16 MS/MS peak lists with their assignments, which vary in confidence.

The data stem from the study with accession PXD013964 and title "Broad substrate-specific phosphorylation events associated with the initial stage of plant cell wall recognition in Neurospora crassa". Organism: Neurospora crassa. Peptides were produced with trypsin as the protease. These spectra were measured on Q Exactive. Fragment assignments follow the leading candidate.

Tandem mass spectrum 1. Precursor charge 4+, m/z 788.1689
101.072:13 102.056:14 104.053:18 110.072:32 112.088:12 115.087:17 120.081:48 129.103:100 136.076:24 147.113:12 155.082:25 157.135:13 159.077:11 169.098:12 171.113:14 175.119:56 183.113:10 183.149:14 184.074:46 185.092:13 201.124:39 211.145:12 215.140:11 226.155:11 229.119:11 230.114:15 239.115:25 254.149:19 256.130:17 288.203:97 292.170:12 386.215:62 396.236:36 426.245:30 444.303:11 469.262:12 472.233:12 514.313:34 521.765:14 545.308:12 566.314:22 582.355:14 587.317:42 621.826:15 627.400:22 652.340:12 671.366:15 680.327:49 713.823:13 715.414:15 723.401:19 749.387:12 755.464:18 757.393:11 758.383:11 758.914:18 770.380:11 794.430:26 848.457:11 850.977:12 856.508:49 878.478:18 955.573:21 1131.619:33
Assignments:
  175.12 y1
  288.20 y2
  587.32 y5
  715.41 y6
  878.48 y7
  1131.62 y10
  566.31 y10²⁺
  680.33 b5
  469.26 b4-H3PO4
  582.36 b5-H3PO4
  472.23 b8-H2O²⁺
  521.77 b9-H2O²⁺
  621.83 b11-H2O²⁺
  230.11 internal-AGT
  254.15 internal-PGV
  256.13 internal-GTP
  545.31 internal-PGVYK
  112.09 imm R-NH3
  136.08 imm Y
Putative IDs:
1. RRS[Phospho]SIPPSVLSATTAIAAGTPGVYKPSDLR picked at isotope +1 0.55
2. RRSS[Phospho]IPPSVLSATTAIAAGTPGVYKPSDLR picked at isotope +1 0.35
The site of the modification is ambiguous.

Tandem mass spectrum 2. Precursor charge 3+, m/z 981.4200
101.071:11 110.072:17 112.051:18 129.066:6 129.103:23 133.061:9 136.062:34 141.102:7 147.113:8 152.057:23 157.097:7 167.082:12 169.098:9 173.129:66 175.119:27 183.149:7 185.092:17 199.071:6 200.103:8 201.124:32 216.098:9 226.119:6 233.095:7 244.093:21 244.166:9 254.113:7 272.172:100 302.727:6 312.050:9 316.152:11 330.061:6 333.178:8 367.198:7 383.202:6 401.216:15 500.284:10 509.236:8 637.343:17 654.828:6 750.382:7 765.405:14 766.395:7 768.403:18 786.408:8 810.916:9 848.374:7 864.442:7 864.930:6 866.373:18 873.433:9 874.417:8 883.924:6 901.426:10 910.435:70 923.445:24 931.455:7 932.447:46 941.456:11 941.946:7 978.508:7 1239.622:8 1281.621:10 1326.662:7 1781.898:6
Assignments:
  175.12 y1
  272.17 y2
  401.22 y3
  500.28 y4
  637.34 y5
  765.41 y6
  383.20 y6²⁺
  978.51 y8
  1281.62 y11
  201.12 b2
  316.15 b3
  873.43 y16-H3PO4²⁺
  173.13 a2
  101.07 imm Q
  110.07 imm H
Putative IDs:
1. SIDQSS[Phospho]PTNSGS[Phospho]PLQSTDNVQHVEPR picked at isotope +2 0.55
2. SIDQS[Phospho]SPTNSGS[Phospho]PLQSTDNVQHVEPR picked at isotope +2 0.15
3. SIDQSSPTNS[Phospho]GS[Phospho]PLQSTDNVQHVEPR picked at isotope +2 0.05
The site of the modification is ambiguous.

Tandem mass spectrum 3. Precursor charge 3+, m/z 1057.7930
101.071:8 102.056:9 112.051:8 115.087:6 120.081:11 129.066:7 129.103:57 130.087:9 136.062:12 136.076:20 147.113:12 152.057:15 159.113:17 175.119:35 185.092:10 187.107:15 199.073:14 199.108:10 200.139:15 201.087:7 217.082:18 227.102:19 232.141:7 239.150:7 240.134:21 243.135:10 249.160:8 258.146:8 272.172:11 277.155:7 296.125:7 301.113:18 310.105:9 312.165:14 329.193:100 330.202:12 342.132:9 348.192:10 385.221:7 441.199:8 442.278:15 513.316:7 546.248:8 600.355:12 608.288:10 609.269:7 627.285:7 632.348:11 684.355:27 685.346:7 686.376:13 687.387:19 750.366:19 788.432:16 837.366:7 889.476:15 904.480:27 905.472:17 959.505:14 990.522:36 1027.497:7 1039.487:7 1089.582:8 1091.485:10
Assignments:
  175.12 y1
  232.14 y2
  329.19 y3
  442.28 y4
  513.32 y5
  600.36 y6
  687.39 y7
  788.43 y8
  889.48 y9
  990.52 y10
  1089.58 y11
  187.11 b2
  258.15 b3
  312.17 y3-NH3
  240.13 b3-H2O
  159.11 a2
  301.11 internal-AND
  102.06 imm E
  136.08 imm Y
Putative IDs:
1. SVANDLNGNDAVS[Phospho]YSTS[Phospho]PEVTTTSSALPGR picked at isotope +1 0.25
2. SVANDLNGNDAVSYS[Phospho]TS[Phospho]PEVTTTSSALPGR picked at isotope +1 0.20
3. SVANDLNGNDAVSYST[Phospho]S[Phospho]PEVTTTSSALPGR picked at isotope +1 0.15
4. SVANDLNGNDAVS[Phospho]YST[Phospho]SPEVTTTSSALPGR picked at isotope +1 0.05
The site of the modification is ambiguous.

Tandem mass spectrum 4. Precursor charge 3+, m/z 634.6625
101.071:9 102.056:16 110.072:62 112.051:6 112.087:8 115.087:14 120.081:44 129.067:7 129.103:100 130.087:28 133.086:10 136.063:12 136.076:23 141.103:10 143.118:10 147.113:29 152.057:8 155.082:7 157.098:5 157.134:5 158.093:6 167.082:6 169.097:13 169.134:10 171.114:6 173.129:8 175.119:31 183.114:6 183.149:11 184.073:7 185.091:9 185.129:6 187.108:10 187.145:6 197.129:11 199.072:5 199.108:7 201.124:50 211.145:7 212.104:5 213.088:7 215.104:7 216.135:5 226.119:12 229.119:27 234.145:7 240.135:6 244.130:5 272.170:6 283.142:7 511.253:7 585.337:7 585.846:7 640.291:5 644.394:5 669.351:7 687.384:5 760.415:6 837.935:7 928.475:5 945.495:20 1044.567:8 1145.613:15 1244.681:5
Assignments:
  147.11 y1
  234.15 y2
  644.39 b6
  129.10 y1-H2O
  130.09 y1-NH3
  216.14 y2-H2O
  185.09 b2-H2O
  157.10 b3-H2O²⁺
  102.06 imm E
Putative IDs:
1. TTKILSKEAEPT[Phospho]ISSSK picked at isotope +2 0.30
2. TTKILSKEAEPTIS[Phospho]SSK picked at isotope +2 0.10
3. TTKILSKEAEPTISS[Phospho]SK picked at isotope +2 0.05
4. TT[Phospho]KILSKEAEPTISSSK picked at isotope +2 0.05
The site of the modification is ambiguous.

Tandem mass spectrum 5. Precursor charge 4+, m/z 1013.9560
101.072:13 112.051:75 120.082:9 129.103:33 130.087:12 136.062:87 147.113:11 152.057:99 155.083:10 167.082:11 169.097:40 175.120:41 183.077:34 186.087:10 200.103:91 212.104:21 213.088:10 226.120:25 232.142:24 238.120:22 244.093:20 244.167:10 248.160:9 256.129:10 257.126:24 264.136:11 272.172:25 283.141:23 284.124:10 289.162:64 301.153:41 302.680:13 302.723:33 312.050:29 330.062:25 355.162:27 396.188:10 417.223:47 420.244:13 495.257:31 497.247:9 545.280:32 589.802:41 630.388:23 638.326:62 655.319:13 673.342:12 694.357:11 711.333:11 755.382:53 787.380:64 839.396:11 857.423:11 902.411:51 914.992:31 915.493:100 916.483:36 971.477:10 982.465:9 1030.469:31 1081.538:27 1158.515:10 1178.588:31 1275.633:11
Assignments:
  175.12 y1
  232.14 y2
  289.16 y3
  417.22 y4
  545.28 y5
  673.34 y6
  787.38 y8
  902.41 y9
  1030.47 y10
  1158.52 y11
  200.10 b2
  301.15 b3
  183.08 b2-NH3
  283.14 b3-H2O
  284.12 b3-NH3
  226.12 internal-PAG
  238.12 internal-PAS-H2O
  256.13 internal-PAS
  355.16 internal-PAGE
  101.07 imm Q
Putative IDs:
1. AQTPASGATDRT[Phospho]PTAVTPAGELNESSSSQQQDGGQQQGGR picked at isotope +2 0.30
2. AQTPAS[Phospho]GATDRTPTAVTPAGELNESSSSQQQDGGQQQGGR picked at isotope +2 0.20
3. AQTPASGATDRTPTAVT[Phospho]PAGELNESSSSQQQDGGQQQGGR picked at isotope +2 0.15
4. AQTPASGAT[Phospho]DRTPTAVTPAGELNESSSSQQQDGGQQQGGR picked at isotope +2 0.10
The site of the modification is ambiguous.

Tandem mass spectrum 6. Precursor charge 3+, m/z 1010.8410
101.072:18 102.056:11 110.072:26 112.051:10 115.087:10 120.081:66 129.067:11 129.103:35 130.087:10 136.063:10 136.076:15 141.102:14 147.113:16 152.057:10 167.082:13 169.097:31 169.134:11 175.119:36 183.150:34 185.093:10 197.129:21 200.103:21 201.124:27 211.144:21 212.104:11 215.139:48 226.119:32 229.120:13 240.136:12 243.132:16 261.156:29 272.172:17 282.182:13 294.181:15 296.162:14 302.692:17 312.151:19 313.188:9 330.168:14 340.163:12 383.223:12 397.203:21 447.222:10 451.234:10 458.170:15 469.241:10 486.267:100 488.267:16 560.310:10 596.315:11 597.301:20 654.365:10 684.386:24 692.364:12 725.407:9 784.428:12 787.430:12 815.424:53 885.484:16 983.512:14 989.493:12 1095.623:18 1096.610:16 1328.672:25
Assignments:
  147.11 y1
  261.16 y2
  486.27 y4
  784.43 y7
  885.48 y8
  1095.62 y10
  488.27 b4
  684.39 b6
  815.42 b7
  983.51 b9
  1096.61 b10
  129.10 y1-H2O
  130.09 y1-NH3
  469.24 y4-NH3
  597.30 y5-NH3
  787.43 a7
  282.18 internal-PAL
  340.16 internal-PQN
  101.07 imm Q
  102.06 imm E
  120.08 imm F
Putative IDs:
1. RPSFPVMPALDENSIVT[Phospho]PLTAVQPQNK picked at isotope +1 0.70
2. RPSFPVMPALDENS[Phospho]IVTPLTAVQPQNK picked at isotope +1 0.10
3. RPSFPVMPALDEN[Deamidated]S[Phospho]IVTPLTAVQPQNK 0.10

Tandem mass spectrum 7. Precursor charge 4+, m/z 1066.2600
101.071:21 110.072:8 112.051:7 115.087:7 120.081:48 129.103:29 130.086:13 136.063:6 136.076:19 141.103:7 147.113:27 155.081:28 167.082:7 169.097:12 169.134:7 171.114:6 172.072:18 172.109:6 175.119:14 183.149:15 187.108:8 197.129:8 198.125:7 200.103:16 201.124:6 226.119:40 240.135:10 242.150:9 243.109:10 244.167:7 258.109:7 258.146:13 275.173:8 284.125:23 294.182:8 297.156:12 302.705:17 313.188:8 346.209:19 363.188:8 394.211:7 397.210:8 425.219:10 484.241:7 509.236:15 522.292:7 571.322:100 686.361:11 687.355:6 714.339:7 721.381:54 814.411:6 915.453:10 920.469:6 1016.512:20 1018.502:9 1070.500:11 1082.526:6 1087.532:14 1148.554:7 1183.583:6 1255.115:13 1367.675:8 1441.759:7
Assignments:
  147.11 y1
  363.19 y3
  425.22 y8²⁺
  920.47 y9
  1441.76 y14
  721.38 y14²⁺
  129.10 y1-H2O
  130.09 y1-NH3
  187.11 a2
  101.07 imm Q
  110.07 imm H
  136.08 imm Y
Putative IDs:
1. DVQESTSMVPNSPAIPSHIQTENY[Phospho]IPPVLDASSQAITDK picked at isotope +2 0.30
2. DVQES[Phospho]TSMVPNSPAIPSHIQTENYIPPVLDASSQAITDK picked at isotope +2 0.10
3. DVQESTSMVPNS[Phospho]PAIPSHIQTENYIPPVLDASSQAITDK picked at isotope +2 0.10
4. DVQESTS[Phospho]MVPNSPAIPSHIQTENYIPPVLDASSQAITDK picked at isotope +2 0.05
The site of the modification is ambiguous.

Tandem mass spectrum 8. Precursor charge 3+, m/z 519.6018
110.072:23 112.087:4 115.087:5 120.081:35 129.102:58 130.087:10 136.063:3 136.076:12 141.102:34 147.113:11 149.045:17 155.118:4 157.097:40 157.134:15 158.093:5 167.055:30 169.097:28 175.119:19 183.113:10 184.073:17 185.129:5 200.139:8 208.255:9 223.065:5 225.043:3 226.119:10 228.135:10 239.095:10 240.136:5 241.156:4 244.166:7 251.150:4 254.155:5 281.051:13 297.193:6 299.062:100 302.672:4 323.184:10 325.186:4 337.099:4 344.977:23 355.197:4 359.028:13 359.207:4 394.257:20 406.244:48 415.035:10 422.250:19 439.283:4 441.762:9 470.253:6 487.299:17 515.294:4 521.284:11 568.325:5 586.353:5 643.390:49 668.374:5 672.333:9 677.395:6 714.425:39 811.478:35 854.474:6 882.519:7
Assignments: none
Putative IDs: no confident match

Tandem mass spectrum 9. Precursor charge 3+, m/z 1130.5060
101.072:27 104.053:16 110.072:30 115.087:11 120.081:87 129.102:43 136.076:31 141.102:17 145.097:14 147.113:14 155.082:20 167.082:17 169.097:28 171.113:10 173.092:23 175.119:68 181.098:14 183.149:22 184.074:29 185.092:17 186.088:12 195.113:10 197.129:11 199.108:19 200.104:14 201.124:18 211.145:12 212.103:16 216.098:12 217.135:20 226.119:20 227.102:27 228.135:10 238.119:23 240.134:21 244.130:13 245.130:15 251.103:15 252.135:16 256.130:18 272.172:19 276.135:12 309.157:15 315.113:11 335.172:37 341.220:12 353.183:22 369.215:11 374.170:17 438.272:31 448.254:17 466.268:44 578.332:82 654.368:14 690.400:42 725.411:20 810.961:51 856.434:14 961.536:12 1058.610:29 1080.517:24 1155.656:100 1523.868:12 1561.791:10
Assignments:
  175.12 y1
  690.40 y6
  961.54 y9
  1058.61 y10
  1155.66 y11
  578.33 y11²⁺
  1523.87 y15
  810.96 y16²⁺
  315.11 b3-H3PO4
  238.12 internal-PGT-H2O
  252.14 internal-PPG
  256.13 internal-PGT
  353.18 internal-PPGT
  369.22 internal-PGTL
  374.17 internal-PEF
  466.27 internal-PPGTL
  104.05 imm M
  120.08 imm F
Putative IDs:
1. NMS[Phospho]DTEDDMKM[Oxidation]PEFPPGTLPPTGLPGTFLR picked at isotope +2 0.30
2. NMS[Phospho]DTEDDM[Oxidation]KMPEFPPGTLPPTGLPGTFLR picked at isotope +2 0.30
3. NMSDT[Phospho]EDDM[Oxidation]KMPEFPPGTLPPTGLPGTFLR picked at isotope +2 0.20
The site of the modification is ambiguous.

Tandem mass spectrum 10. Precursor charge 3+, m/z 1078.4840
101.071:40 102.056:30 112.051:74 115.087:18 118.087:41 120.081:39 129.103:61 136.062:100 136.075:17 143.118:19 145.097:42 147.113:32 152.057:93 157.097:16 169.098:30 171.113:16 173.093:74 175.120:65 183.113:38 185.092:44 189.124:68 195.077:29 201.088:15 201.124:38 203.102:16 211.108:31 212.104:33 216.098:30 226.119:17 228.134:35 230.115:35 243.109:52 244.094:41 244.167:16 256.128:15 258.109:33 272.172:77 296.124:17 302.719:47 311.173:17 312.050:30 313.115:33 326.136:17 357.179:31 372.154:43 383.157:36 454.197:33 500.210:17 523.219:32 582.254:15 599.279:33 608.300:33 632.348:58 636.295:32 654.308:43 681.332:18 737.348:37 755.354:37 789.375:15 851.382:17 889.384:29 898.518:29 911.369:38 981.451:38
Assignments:
  118.09 y1
  189.12 y2
  171.11 y2-H2O
  211.11 b2-H2O
  326.14 b3-H2O
  383.16 b4-H2O
  454.20 b5-H2O
  654.31 b7-H2O
  755.35 b8-H2O
  102.06 a1
  201.12 a2
  101.07 imm Q
Putative IDs:
1. EVDGASLTGTETNTTGNESAVGANQEVQT[Phospho]TAV picked at isotope +2 0.35
2. EVDGASLTGTETNTTGNES[Phospho]AVGANQEVQTTAV picked at isotope +2 0.05
The site of the modification is ambiguous.

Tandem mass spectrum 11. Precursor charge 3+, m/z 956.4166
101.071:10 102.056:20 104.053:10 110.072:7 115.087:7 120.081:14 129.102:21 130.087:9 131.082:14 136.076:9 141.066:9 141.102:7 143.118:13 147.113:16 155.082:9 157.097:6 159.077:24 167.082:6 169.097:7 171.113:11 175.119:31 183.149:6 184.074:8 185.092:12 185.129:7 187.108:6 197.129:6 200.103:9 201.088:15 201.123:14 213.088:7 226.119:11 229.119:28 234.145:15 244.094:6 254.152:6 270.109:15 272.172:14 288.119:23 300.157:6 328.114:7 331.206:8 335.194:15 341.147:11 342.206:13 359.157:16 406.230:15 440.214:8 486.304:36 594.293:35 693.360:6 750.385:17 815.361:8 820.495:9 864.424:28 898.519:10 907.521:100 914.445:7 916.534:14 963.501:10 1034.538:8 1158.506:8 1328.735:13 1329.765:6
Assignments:
  147.11 y1
  234.15 y2
  335.19 y3
  406.23 y4
  594.29 y6
  693.36 y7
  750.39 y8
  864.42 y9
  963.50 y10
  1034.54 y11
  159.08 b2
  288.12 b3
  359.16 b4
  129.10 y1-H2O
  130.09 y1-NH3
  141.07 b2-H2O
  270.11 b3-H2O
  341.15 b4-H2O
  440.21 b5-H2O
  131.08 a2
  300.16 internal-EAV
  102.06 imm E
  104.05 imm M
  120.08 imm F
Putative IDs:
1. GTEAVES[Phospho]EALSFGSEEEAVNGVGMATSK picked at isotope +1 0.35
2. GTEAVESEALS[Phospho]FGSEEEAVNGVGMATSK picked at isotope +1 0.35
3. GTEAVESEALSFGS[Phospho]EEEAVNGVGMATSK picked at isotope +1 0.20
The site of the modification is ambiguous.

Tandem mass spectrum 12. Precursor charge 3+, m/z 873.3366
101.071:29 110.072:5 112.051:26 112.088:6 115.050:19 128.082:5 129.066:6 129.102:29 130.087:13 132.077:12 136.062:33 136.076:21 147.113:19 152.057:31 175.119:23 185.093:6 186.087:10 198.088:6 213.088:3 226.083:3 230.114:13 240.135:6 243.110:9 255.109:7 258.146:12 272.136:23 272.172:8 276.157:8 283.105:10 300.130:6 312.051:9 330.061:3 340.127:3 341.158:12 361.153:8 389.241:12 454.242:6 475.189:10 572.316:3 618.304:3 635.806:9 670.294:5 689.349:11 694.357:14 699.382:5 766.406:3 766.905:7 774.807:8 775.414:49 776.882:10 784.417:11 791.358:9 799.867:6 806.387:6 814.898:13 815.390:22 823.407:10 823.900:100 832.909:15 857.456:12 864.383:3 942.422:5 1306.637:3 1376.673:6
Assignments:
  147.11 y1
  276.16 y2
  389.24 y3
  618.30 y6
  689.35 y7
  115.05 b2
  243.11 b3
  300.13 b4
  129.10 y1-H2O
  130.09 y1-NH3
  258.15 y2-H2O
  635.81 y13-H3PO4²⁺
  226.08 b3-NH3
  283.11 b4-NH3
  340.13 b5-NH3
  272.14 a4
  101.07 imm Q
  112.09 imm R-NH3
  136.08 imm Y
Putative IDs:
1. GGQGGYTSDMQS[Phospho]PGRSS[Phospho]DAGGDLEK picked at isotope +1 0.35
2. GGQGGYTSDMQS[Phospho]PGRS[Phospho]SDAGGDLEK picked at isotope +1 0.30
The site of the modification is ambiguous.

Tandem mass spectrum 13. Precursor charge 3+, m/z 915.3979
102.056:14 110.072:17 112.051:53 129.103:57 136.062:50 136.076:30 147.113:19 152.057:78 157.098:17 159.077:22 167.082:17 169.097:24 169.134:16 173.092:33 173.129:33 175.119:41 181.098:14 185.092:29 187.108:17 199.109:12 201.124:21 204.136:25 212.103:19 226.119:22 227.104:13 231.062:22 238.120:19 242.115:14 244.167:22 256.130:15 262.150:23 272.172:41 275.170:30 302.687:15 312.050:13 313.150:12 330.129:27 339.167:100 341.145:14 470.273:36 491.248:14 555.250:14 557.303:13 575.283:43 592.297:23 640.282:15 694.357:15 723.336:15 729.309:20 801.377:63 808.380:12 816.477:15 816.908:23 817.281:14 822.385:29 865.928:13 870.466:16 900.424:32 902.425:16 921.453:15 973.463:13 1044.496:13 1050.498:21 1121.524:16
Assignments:
  147.11 y1
  204.14 y2
  275.17 y3
  491.25 y5
  592.30 y6
  822.39 y8
  921.45 y9
  1050.50 y10
  1121.52 y11
  231.06 b2
  330.13 b3
  129.10 y1-H2O
  187.11 y2-NH3
  808.38 y16-H3PO4²⁺
  900.42 y18-H3PO4²⁺
  729.31 b8-H2O
  238.12 internal-PSA-H2O
  256.13 internal-PSA
  341.15 internal-PNE
  102.06 imm E
Putative IDs:
1. DDVSSATAVPSAT[Phospho]PNEAEVTETSEAGK picked at isotope +1 0.80
2. DDVSSATAVPS[Phospho]ATPNEAEVTETSEAGK picked at isotope +1 0.05
The site of the modification is ambiguous.

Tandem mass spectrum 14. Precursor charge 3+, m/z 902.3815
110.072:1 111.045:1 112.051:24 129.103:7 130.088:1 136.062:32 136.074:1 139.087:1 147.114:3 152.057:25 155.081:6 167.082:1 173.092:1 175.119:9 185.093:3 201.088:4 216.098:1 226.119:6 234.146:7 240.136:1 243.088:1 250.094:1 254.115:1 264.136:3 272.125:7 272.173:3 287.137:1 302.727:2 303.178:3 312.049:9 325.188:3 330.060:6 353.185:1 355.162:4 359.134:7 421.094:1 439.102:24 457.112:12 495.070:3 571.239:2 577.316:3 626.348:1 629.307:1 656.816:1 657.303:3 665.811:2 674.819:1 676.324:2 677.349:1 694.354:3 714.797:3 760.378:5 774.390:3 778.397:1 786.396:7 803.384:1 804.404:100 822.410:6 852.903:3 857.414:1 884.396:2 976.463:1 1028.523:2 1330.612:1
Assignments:
  147.11 y1
  234.15 y2
  778.40 y7
  714.80 y13²⁺
  201.09 b2
  272.13 b3
  129.10 y1-H2O
  130.09 y1-NH3
  976.46 y9-H3PO4
  1330.61 y13-H3PO4
  665.81 y13-H3PO4²⁺
  254.12 b3-H2O
  353.19 b4-H2O
  173.09 a2
Putative IDs:
1. EAAVGTTSATN[Deamidated]ASDPGAET[Phospho]DSSQEISK 0.70
2. EAAVGTTSATNASDPGAET[Phospho]DSSQEISK picked at isotope +1 0.05
Deamidation and a 13C precursor both add about 1 Da.

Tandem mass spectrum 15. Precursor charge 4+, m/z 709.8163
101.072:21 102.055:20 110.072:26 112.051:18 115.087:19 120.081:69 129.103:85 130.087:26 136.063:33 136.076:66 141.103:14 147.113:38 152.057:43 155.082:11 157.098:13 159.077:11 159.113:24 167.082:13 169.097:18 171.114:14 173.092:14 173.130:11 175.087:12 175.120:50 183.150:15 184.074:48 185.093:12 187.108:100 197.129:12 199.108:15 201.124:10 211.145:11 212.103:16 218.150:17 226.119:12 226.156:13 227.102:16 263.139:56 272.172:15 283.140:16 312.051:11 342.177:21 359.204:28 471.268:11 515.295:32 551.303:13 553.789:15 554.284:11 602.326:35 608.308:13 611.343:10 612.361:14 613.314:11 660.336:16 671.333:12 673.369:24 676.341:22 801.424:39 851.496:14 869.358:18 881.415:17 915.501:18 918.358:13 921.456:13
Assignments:
  175.12 y1
  359.20 y3
  515.30 y5
  602.33 y6
  673.37 y7
  801.42 y9
  918.36 b16²⁺
  342.18 y3-NH3
  199.11 b2-NH3
  869.36 b16-H3PO4²⁺
  101.07 imm Q
  102.06 imm E
  136.08 imm Y
Putative IDs:
1. KSNDEKSQADSEAS[Phospho]YDVVGAASGVPSR picked at isotope +2 0.25
2. KSNDEKSQADSEASY[Phospho]DVVGAASGVPSR picked at isotope +2 0.25
3. KSNDEKSQADS[Phospho]EASYDVVGAASGVPSR picked at isotope +2 0.25
4. KSNDEKS[Phospho]QADSEASYDVVGAASGVPSR picked at isotope +2 0.10
The site of the modification is ambiguous.

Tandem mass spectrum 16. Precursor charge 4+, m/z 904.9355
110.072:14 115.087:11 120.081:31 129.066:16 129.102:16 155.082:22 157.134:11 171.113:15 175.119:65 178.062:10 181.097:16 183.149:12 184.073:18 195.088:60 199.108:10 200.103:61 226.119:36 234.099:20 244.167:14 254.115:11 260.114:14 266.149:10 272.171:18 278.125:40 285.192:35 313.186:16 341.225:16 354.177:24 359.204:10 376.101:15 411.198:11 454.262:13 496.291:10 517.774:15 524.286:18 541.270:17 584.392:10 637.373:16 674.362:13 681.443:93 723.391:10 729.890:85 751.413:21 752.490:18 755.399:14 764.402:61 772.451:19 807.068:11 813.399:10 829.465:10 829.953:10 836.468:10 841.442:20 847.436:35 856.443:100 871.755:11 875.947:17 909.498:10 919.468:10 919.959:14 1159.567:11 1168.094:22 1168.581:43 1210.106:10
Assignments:
  175.12 y1
  244.17 y4²⁺
  584.39 y5
  681.44 y6
  341.23 y6²⁺
  752.49 y7
  856.44 y16²⁺
  129.07 b2
  200.10 b3
  313.19 b4
  723.39 b8
  836.47 b9
  847.44 y16-H2O²⁺
  285.19 a4
  266.15 internal-APP
  354.18 internal-PQQ
  411.20 internal-PQQG
  524.29 internal-PQQGL
  637.37 internal-PQQGLI
  120.08 imm F
Putative IDs:
1. AGAIPQQGLINPTAT[Phospho]DFEDVDVSEDEAAPPAIKR picked at isotope +1 0.35
2. AGAIPQQGLINPT[Phospho]ATDFEDVDVSEDEAAPPAIKR picked at isotope +1 0.30
3. AGAIPQQGLINPTATDFEDVDVS[Phospho]EDEAAPPAIKR picked at isotope +1 0.25
The site of the modification is ambiguous.